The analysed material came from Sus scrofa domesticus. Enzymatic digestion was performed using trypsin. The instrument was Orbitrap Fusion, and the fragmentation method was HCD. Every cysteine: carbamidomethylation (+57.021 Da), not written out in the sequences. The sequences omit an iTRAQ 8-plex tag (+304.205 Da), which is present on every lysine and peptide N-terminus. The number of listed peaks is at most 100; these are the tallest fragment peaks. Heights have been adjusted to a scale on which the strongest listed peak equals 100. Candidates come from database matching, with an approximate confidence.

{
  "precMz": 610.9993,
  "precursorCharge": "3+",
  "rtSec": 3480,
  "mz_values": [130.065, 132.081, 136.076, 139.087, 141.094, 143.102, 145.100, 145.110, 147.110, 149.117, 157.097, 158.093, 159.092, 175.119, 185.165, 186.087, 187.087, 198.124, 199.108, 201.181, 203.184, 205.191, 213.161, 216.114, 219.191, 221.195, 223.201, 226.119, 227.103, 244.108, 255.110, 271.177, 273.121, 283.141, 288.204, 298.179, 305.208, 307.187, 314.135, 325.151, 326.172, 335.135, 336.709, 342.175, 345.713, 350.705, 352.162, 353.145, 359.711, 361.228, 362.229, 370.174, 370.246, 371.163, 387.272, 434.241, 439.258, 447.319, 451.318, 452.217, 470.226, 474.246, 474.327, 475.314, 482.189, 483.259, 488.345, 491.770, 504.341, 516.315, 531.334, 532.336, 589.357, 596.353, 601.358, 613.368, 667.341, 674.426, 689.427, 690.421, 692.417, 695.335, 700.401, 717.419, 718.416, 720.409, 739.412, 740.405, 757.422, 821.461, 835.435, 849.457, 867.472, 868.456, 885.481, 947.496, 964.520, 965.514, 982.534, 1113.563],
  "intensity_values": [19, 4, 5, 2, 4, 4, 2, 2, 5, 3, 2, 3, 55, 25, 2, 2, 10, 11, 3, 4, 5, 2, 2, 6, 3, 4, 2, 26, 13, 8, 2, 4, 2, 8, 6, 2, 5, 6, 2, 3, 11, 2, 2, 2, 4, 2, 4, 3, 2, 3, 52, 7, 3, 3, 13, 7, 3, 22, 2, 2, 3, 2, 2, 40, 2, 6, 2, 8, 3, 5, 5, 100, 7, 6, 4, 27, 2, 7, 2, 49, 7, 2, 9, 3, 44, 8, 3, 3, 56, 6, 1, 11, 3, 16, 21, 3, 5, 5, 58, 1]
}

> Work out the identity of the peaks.
175.119: y1; 288.204: y2; 387.272: y3; 516.315: y4; 613.368: y5; 307.187: y5^2; 700.401: y6; 350.705: y6^2; 757.422: y7; 885.481: y8; 982.534: y9; 491.770: y9^2; 475.314: b2; 532.336: b3; 718.416: b4; 849.457: b5; 158.093: y1-NH3; 271.177: y2-NH3; 370.246: y3-NH3; 298.179: y5-H2O^2; 739.412: y7-H2O; 867.472: y8-H2O; 868.456: y8-NH3; 434.241: y8-H2O^2; 964.520: y9-H2O; 965.514: y9-NH3; 483.259: y9-NH3^2; 504.341: a3; 690.421: a4; 821.461: a5; 185.165: int VL-CO; 186.087: int QG; 198.124: int PQ-CO; 199.108: int PE-CO; 213.161: int VL; 216.114: int GW-CO; 226.119: int PQ; 227.103: int PE; 244.108: int GW; 255.110: int QGS-H2O; 273.121: int QGS; 283.141: int PQG; 314.135: int SPE; 326.172: int PEV; 370.174: int PQGS; 439.258: int PEVL; 159.092: imm. W

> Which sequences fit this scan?
GIGWMPQGSPEVLR, high

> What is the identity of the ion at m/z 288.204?
At m/z 288.204 the ion is y2, which denotes the last 2 residues (LR), charge 1+.

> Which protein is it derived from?
Nebulin isoform 3 (A0A481BBQ7), residues 3850 to 3863; the same sequence is also encoded elsewhere (other genes: 61).

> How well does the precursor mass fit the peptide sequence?
Theoretical m/z 610.9994; mass error -0.2 ppm.

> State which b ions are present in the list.
b2, b3, b4 and b5.